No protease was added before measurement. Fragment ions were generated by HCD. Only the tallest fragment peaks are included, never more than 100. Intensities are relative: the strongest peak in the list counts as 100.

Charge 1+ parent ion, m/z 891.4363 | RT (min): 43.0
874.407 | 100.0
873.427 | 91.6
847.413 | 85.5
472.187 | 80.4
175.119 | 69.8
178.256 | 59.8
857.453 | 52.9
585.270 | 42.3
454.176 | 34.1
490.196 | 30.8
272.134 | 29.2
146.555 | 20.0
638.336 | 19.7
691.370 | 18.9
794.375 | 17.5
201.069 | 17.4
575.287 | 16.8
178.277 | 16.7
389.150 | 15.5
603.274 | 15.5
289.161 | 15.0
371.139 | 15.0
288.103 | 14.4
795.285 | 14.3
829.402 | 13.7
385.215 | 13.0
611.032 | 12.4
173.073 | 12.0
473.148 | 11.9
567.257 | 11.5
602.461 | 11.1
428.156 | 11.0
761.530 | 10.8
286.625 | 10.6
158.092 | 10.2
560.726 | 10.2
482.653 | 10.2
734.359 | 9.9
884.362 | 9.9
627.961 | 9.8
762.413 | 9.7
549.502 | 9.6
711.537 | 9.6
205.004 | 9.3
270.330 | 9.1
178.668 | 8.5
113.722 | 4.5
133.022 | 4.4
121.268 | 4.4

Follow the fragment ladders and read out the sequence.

The precursor has m/z 891.4363 and charge 1+, which gives a neutral mass of 890.429 Da.

y series, C-terminal residue first, counted from water plus a proton (19.018):
y1 175.119: +156.101 = R
y2 289.161: +114.042 = N
y? 691.370: +402.209 = a gap of unknown composition
y? 794.375: +103.005 = C
Taking the last y ion from MH+ leaves 97.06 = P

Stepping through the b ions from the N-terminus, beginning from a proton (1.007):
b2 201.069: +200.062 = maybe A + E, or C + P; order not shown
b3 288.103: +87.034 = S
b4 389.150: +101.047 = T
b5 490.196: +101.046 = T
b6 603.274: +113.078 = L/I
From: last b ion; to: whole peptide (MH+ - H2O); difference: 270.15 = maybe N + R; order not shown

The sequence assigned to this spectrum is PCSTTINR, and its computed mass is 890.428 Da. Caveat: nothing in these steps tells L from I.

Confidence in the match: 0.99
Fragment assignments:
* 175.119 = y1+
* 289.161 = y2+
* 691.370 = y6+
* 794.375 = y7+
* 201.069 = b2+
* 288.103 = b3+
* 389.150 = b4+
* 490.196 = b5+
* 603.274 = b6+
* 371.139 = b4-H2O+
* 472.187 = b5-H2O+
* 585.270 = b6-H2O+
* 173.073 = a2+
* 575.287 = a6+
* 873.427 = parent-H2O+
* 874.407 = parent-NH3+